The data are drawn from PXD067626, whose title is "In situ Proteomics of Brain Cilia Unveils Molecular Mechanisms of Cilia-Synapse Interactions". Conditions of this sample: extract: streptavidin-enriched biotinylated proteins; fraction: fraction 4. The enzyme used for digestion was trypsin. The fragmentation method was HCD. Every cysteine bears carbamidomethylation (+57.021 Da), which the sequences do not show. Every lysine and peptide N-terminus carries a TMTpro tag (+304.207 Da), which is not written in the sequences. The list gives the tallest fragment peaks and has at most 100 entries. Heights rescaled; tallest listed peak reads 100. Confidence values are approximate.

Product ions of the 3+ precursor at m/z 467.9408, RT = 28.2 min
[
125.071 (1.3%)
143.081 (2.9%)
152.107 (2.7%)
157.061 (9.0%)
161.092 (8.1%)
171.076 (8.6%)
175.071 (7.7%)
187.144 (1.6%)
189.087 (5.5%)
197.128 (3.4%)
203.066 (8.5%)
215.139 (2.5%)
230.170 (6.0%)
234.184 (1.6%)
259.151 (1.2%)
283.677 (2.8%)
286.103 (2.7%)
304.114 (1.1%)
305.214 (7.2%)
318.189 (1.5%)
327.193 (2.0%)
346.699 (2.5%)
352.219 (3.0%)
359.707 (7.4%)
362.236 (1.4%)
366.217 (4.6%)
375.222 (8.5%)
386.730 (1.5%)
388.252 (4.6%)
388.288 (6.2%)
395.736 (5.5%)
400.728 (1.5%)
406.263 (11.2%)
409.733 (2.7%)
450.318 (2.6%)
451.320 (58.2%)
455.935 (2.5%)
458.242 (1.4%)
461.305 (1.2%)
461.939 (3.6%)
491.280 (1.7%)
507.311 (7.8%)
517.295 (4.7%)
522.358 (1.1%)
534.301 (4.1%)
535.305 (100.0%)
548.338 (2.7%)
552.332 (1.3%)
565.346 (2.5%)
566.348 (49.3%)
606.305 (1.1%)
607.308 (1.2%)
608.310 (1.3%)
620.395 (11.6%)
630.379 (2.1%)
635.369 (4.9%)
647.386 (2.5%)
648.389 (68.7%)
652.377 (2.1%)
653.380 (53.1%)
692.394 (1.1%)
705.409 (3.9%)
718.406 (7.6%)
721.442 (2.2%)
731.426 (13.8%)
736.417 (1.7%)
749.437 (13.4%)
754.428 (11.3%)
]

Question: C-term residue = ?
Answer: Lysine, symbol K.

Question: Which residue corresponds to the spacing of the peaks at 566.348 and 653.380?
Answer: The gap comes to 87.032. The residue that fits is serine (S), residue mass 87.032.

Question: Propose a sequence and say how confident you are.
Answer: TELTSDK
Reliability: 99%

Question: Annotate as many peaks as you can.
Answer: TS-CO internal = 161.092, TS-H2O internal = 171.076, SD-CO internal = 175.071, LT-CO internal = 187.144, TS internal = 189.087, LT-H2O internal = 197.128, SD internal = 203.066, LT internal = 215.139, y2^2 = 283.677, TSD-H2O internal = 286.103, TSD internal = 304.114, intact tag = 305.214, y3-H2O^2 = 318.189, y3^2 = 327.193, b1 = 406.263, y1 = 451.320, prec-H2O^3 = 461.939, a2 = 507.311, b2-H2O = 517.295, b2 = 535.305, y2-H2O = 548.338, y2 = 566.348, a3 = 620.395, b3-H2O = 630.379, y3-H2O = 635.369, b3 = 648.389, y3 = 653.380, a4 = 721.442, b4-H2O = 731.426, y4-H2O = 736.417, b4 = 749.437, y4 = 754.428